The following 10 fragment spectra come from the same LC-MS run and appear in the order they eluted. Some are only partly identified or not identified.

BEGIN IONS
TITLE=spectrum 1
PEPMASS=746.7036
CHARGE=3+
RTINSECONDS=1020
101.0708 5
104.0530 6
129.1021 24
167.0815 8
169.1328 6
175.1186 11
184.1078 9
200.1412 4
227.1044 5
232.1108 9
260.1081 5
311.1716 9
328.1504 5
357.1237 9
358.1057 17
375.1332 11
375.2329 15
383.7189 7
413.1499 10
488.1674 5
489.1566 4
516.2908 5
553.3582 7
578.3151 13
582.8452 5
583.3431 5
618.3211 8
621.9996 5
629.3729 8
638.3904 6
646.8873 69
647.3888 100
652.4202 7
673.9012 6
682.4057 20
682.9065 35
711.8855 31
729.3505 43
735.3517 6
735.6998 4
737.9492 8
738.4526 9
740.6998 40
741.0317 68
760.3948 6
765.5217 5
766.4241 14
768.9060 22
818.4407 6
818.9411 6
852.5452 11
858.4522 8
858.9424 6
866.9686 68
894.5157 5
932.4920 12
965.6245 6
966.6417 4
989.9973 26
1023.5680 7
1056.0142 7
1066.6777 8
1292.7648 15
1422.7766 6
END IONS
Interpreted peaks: 175.1186 = y1+ +R; 516.2908 = y4+ +NNI; 629.3729 = y5+ +L; 766.4241 = y6+ +H; 383.7189 = y6++; 894.5157 = y7+ +K; 1023.5680 = y8+ +E; 1422.7766 = y11+ +PC[+71.0371]K; 711.8855 = y11++; 768.9060 = y12++ +N; 818.4407 = y13++ +V; 866.9686 = y14++ +P; 932.4920 = y15++ +M; 989.9973 = y16++ +D; 260.1081 = b2+ +QM; 375.1332 = b3+ +D; 760.3948 = y12-NH3++; 858.4522 = y14-NH3++; 357.1237 = b3-H2O+; 358.1057 = b3-NH3+; 488.1674 = b4-H2O+; 101.0708 = a1+; 232.1108 = a2+; 740.6998 = precursor-H2O+++; 741.0317 = precursor-NH3+++; 311.1716 = int(PVN); 104.0530 = imm(M); 818.9411 = y13++ isotope
Candidates, best first:
1. QMDMPVNPC[+71.0371]KEKHLNNIR 70%

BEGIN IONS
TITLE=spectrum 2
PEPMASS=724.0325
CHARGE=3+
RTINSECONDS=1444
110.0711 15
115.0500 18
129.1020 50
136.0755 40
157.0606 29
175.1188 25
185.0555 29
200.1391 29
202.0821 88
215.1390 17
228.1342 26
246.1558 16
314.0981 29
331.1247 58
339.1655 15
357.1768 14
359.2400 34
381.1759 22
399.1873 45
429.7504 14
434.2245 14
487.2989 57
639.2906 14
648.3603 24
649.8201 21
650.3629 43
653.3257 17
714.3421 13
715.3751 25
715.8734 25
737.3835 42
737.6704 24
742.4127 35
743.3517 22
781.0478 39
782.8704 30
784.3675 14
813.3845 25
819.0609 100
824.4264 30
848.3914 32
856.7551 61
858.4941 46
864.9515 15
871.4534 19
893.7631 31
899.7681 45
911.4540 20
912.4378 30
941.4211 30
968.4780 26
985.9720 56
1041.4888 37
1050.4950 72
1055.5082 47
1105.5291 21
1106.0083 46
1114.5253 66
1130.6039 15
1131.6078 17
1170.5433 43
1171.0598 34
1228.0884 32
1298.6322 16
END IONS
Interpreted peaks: 434.2245 = y4+; 648.3603 = y6+ +TI; 858.4941 = y8+ +PI; 429.7504 = y8++; 1130.6039 = y11+ +GTN; 653.3257 = b6+; 941.4211 = b8+ +C[+71.0371]N; 129.1020 = y1-H2O+; 110.0711 = imm(H); 1131.6078 = y11+ isotope
Candidates, best first:
1. SIHSVEC[+71.0371]NVGTNPITIETGK 40%

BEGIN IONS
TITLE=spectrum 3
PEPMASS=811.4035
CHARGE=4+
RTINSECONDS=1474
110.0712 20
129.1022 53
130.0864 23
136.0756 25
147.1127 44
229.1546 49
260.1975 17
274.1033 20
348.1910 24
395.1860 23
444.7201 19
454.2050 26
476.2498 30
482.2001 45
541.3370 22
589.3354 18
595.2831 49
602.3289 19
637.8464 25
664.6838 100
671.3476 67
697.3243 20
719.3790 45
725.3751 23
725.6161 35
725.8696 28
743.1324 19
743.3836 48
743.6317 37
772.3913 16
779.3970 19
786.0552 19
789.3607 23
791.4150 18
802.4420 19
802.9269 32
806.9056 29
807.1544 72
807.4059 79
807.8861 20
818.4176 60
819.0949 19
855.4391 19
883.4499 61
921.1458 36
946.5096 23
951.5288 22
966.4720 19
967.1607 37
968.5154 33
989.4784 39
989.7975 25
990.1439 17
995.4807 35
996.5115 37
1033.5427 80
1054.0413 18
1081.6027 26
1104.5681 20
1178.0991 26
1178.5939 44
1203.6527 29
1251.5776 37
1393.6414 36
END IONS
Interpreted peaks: 147.1127 = y1+ +K; 260.1975 = y2+ +L; 855.4391 = y15++; 996.5115 = y18++ +GPK; 664.6838 = y18+++; 1054.0413 = y19++ +D; 1104.5681 = y20++ +T; 1178.0991 = y21++ +F; 883.4499 = y24+++ +GHV; 921.1458 = y25+++ +L; 743.1324 = y27++++ +AH; 274.1033 = b3+ +TGD; 482.2001 = b5+ +AH; 595.2831 = b6+ +L; 789.3607 = b8+ +GH; 395.1860 = b8++; 444.7201 = b9++ +V; 1251.5776 = b12+ +FTD; 725.3751 = b21+++; 129.1022 = y1-H2O+; 130.0864 = y1-NH3+; 454.2050 = a5+; 806.9056 = precursor-H2O++++; 807.1544 = precursor-NH3++++; 348.1910 = int(VFT); 110.0712 = imm(H); 136.0756 = imm(Y); 743.3836 = y27++++ isotope; 743.6317 = y27++++ 2nd isotope; 807.4059 = precursor-NH3++++ isotope; 1178.5939 = y21++ isotope
Candidates, best first:
1. TGDAHLGHVFTDGPKEQGGLRYC[+71.0371]INSASLK 30%

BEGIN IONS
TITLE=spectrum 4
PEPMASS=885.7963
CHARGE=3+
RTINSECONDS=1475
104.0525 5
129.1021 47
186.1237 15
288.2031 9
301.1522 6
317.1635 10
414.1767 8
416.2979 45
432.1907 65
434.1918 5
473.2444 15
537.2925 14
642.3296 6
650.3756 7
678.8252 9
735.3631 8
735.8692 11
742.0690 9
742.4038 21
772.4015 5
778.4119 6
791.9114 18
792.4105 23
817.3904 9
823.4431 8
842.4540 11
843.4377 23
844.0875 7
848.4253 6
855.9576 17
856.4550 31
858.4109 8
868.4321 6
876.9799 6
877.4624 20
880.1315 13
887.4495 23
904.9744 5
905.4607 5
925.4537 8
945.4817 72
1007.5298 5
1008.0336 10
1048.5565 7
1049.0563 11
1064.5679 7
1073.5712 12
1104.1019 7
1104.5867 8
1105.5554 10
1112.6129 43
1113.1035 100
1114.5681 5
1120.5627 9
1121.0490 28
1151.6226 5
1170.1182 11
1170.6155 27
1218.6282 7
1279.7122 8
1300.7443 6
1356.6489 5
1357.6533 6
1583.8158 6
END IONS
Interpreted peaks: 416.2979 = y3+ +LRK; 848.4253 = y7+; 945.4817 = y8+ +P; 473.2444 = y8++; 1073.5712 = y9+ +K; 537.2925 = y9++; 650.3756 = y11++ +LI; 1007.5298 = y17++; 1112.6129 = y19++ +PI; 1170.1182 = y20++ +D; 317.1635 = b3+ +MGK; 432.1907 = b4+ +D; 642.3296 = b6+ +PI; 1356.6489 = b12+; 678.8252 = b12++; 735.3631 = b13++ +L; 791.9114 = b14++ +I; 855.9576 = b15++ +K; 1120.5627 = b20++; 129.1021 = y1-H2O+; 1104.1019 = y19-NH3++; 414.1767 = b4-H2O+; 880.1315 = precursor-NH3+++; 186.1237 = int(GK); 301.1522 = int(GKD); 104.0525 = imm(M); 735.8692 = b13++ isotope; 792.4105 = b14++ isotope; 856.4550 = b15++ isotope; 1008.0336 = y17++ isotope; 1170.6155 = y20++ isotope; 1357.6533 = b12+ isotope
Candidates, best first:
1. MGKDPITC[+71.0371]RPADLIKPGMEDLRK 35%

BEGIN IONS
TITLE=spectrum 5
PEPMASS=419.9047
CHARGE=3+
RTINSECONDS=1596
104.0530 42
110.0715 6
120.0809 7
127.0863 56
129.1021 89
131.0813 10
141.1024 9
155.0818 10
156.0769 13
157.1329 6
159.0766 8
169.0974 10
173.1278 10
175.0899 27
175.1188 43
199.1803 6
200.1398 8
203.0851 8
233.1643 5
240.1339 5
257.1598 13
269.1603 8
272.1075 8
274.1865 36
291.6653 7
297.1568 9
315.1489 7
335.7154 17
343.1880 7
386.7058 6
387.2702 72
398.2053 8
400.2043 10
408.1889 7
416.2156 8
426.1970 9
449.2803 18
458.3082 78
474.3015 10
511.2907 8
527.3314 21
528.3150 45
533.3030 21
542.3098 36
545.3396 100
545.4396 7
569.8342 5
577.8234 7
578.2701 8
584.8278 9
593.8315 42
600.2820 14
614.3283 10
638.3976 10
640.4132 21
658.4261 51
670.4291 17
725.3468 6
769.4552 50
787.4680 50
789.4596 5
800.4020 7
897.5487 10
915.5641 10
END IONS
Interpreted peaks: 175.1188 = y1+ +R; 274.1865 = y2+ +V; 387.2702 = y3+ +L; 458.3082 = y4+ +A; 545.3396 = y5+ +S; 658.4261 = y6+ +L; 769.4552 = y7+ +E[-18.0106]; 897.5487 = y8+ +K; 449.2803 = y8++; 528.3150 = y10++ +SA; 593.8315 = y11++ +M; 203.0851 = b2+ +AM; 600.2820 = b6+; 800.4020 = b8+ +LS; 257.1598 = y2-NH3+; 527.3314 = y5-H2O+; 640.4132 = y6-H2O+; 584.8278 = y11-H2O++; 272.1075 = b3-H2O+; 175.0899 = a2+; 131.0813 = int(SA-CO); 159.0766 = int(SA); 200.1398 = int(AK); 240.1339 = int(KE[-18.0106]); 398.2053 = int(SAKE[-18.0106]); 104.0530 = imm(M)
Candidates, best first:
1. AMSAKE[-18.0106]LSALVR 75%
2. AMS[-18.0106]AKELSALVR 10%
Same sequence; the site is what is uncertain.

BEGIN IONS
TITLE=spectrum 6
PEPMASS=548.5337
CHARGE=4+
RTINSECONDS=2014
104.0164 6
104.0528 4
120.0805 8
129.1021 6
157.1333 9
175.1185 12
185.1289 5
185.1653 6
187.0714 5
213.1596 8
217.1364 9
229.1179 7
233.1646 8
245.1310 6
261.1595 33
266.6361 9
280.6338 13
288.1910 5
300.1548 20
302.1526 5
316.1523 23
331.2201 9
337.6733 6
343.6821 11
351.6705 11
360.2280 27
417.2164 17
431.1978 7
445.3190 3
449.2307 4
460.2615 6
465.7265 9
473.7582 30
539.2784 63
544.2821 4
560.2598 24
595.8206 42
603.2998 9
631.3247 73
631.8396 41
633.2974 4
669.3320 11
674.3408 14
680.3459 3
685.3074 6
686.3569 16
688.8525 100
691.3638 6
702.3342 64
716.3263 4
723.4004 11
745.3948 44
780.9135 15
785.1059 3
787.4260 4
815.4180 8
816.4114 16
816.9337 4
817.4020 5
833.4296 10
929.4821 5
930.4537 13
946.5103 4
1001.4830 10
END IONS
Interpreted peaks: 175.1185 = y1+ +R; 331.2201 = y2+ +R; 460.2615 = y3+ +E; 686.3569 = y5+ +PE; 343.6821 = y5++; 833.4296 = y6+ +F; 417.2164 = y6++; 946.5103 = y7+ +I; 473.7582 = y7++; 539.2784 = y8++ +M; 595.8206 = y9++ +L; 688.8525 = y11++ +DA; 745.3948 = y12++ +L; 780.9135 = y13++ +A; 560.2598 = b4+; 280.6338 = b4++; 316.1523 = b5++ +A; 702.3342 = b6+ +A; 351.6705 = b6++; 815.4180 = b7+ +L; 930.4537 = b8+ +D; 465.7265 = b8++; 1001.4830 = b9+ +A; 669.3320 = y5-NH3+; 929.4821 = y7-NH3+; 680.3459 = y11-NH3++; 685.3074 = b6-NH3+; 674.3408 = a6+; 787.4260 = a7+; 157.1333 = int(AL-CO); 185.1289 = int(AL); 187.0714 = int(DA); 217.1364 = int(LM-CO); 229.1179 = int(LD); 233.1646 = int(IF-CO); 245.1310 = int(LM); 261.1595 = int(IF); 300.1548 = int(ALD); 431.1978 = int(DALM); 104.0528 = imm(M); 120.0805 = imm(F)
Candidates, best first:
1. C[+71.0371]RTQAALDALMIFPEERR 70%

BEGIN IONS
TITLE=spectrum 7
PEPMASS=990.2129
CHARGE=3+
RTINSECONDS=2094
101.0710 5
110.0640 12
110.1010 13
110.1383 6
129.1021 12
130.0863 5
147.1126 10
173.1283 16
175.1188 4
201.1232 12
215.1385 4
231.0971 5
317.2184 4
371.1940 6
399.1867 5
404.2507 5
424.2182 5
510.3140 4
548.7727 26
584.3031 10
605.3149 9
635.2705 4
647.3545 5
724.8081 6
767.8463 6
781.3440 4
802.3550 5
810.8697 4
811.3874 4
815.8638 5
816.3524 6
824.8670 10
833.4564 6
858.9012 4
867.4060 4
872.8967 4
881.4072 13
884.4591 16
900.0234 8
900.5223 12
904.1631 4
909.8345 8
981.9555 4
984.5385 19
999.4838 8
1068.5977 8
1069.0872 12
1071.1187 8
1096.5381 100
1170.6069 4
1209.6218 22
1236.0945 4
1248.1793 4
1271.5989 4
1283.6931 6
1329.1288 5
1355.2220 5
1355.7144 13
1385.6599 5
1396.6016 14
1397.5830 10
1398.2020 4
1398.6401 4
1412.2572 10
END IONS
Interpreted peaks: 147.1126 = y1+ +K; 317.2184 = y3+ +GL; 404.2507 = y4+ +S; 833.4564 = y8+; 900.0234 = y16++; 371.1940 = b3+ +LEQ; 1170.6069 = b10+; 1068.5977 = b18++; 1355.2220 = b24++; 129.1021 = y1-H2O+; 130.0863 = y1-NH3+; 811.3874 = b7-H2O+; 215.1385 = a2+; 984.5385 = precursor-NH3+++; 101.0710 = imm(Q); 900.5223 = y16++ isotope; 1355.7144 = b24++ isotope
Candidates, best first:
1. LEQLTEDLLDRTRKPVLDC[+71.0371]IAASGLK 35%

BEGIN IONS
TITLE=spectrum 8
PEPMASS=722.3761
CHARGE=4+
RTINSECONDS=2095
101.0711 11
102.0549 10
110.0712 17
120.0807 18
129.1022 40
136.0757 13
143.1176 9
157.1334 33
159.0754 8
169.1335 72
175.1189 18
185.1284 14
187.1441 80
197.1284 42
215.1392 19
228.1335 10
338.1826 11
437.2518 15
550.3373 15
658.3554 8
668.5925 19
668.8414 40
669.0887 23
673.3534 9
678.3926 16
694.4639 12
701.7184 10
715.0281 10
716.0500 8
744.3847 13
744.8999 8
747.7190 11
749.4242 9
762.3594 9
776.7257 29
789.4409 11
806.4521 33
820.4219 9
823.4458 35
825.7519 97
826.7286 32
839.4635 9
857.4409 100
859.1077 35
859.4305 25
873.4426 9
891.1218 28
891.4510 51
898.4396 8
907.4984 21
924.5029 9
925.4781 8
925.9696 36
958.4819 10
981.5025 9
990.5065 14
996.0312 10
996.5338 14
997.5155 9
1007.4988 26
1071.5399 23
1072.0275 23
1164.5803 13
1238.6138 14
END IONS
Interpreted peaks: 175.1189 = y1+ +R; 823.4458 = y6+; 673.3534 = y11++; 744.3847 = y13++ +AA; 857.4409 = y15++ +PE; 925.9696 = y16++ +H; 1007.4988 = y17++ +Y; 1071.5399 = y18++ +Q; 747.7190 = y19+++ +V; 1164.5803 = y20++ +S; 776.7257 = y20+++; 825.7519 = y21+++ +F; 891.1218 = y23+++ +PV; 668.5925 = y23++++; 215.1392 = b2+ +TL; 197.1284 = b2-H2O+; 1072.0275 = b20-NH3++; 187.1441 = a2+; 228.1335 = int(VQ); 658.3554 = int(PVFSVQ); 101.0711 = imm(Q); 102.0549 = imm(E); 110.0712 = imm(H); 120.0807 = imm(F); 136.0757 = imm(Y); 668.8414 = y23++++ isotope; 669.0887 = y23++++ 2nd isotope; 891.4510 = y23+++ isotope
Candidates, best first:
1. TLPVFSVQYHPEAAPGPRDPQYLFR via the M+1 peak 98%

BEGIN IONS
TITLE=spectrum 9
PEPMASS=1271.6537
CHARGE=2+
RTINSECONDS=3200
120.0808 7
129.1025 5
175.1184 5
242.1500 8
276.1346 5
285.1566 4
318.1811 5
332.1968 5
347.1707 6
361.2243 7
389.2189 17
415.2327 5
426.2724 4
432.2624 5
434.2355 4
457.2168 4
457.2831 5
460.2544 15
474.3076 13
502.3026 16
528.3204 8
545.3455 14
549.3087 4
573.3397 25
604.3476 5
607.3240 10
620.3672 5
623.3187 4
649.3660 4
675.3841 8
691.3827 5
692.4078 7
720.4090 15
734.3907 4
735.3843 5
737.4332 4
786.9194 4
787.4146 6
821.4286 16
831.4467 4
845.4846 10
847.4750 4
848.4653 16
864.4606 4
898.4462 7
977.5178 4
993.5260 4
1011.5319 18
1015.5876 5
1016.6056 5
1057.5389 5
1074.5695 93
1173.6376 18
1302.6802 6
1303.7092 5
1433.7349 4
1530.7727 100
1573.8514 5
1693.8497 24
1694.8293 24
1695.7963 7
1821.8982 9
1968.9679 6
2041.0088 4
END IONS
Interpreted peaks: 175.1184 = y1+ +R; 734.3907 = y6+; 821.4286 = y7+ +S; 977.5178 = y9+ +GV; 1074.5695 = y10+ +P; 1173.6376 = y11+ +V; 1302.6802 = y12+ +E; 1530.7727 = y14+ +PM; 1693.8497 = y15+ +Y; 1821.8982 = y16+ +Q; 1968.9679 = y17+ +F; 242.1500 = b3+ +AGL; 389.2189 = b4+ +F; 502.3026 = b5+ +L; 573.3397 = b6+ +A; 720.4090 = b7+ +F; 848.4653 = b8+ +Q; 1011.5319 = b9+ +Y; 1057.5389 = y10-NH3+; 831.4467 = b8-NH3+; 993.5260 = b9-H2O+; 361.2243 = a4+; 474.3076 = a5+; 545.3455 = a6+; 276.1346 = int(FQ); 318.1811 = int(GLF); 332.1968 = int(FLA); 347.1707 = int(AFQ); 460.2544 = int(LAFQ); 120.0808 = imm(F)
Candidates, best first:
1. AGLFLAFQYPMEVPGVSNANFLR via the M+1 peak 99%

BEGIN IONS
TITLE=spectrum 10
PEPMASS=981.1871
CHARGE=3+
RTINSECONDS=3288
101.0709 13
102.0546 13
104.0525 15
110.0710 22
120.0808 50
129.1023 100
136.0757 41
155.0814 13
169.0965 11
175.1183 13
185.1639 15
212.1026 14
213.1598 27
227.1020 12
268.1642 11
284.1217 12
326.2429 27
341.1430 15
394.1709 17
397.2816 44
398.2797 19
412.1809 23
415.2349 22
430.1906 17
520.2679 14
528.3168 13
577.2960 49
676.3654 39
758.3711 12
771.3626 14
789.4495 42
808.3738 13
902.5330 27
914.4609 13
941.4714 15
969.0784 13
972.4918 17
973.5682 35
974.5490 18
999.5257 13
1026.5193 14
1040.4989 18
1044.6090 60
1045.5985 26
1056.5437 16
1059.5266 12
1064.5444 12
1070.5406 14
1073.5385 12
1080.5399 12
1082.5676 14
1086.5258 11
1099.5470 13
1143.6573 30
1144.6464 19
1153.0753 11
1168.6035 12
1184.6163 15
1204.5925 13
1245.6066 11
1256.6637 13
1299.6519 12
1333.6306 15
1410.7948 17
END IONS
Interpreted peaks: 520.2679 = y5+; 577.2960 = y6+ +G; 676.3654 = y7+ +V; 789.4495 = y8+ +L; 902.5330 = y9+ +L; 973.5682 = y10+ +A; 1044.6090 = y11+ +A; 430.1906 = b5+; 1040.4989 = b11+; 129.1023 = y1-H2O+; 341.1430 = b4-H2O+; 412.1809 = b5-H2O+; 102.0546 = a1+; 212.1026 = int(GGP); 268.1642 = int(PGL); 326.2429 = int(LLV); 397.2816 = int(ALLV); 120.0808 = imm(F)
Candidates, best first:
1. EAGTAPADIDVFGATGGPGLVAALLVGNSTAK via the M+1 peak 90%

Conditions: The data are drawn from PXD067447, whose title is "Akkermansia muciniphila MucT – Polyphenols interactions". Sample species: Akkermansia muciniphila ATCC BAA-835. The sample was digested using trypsin. Instrument: Orbitrap Exploris 480, HCD.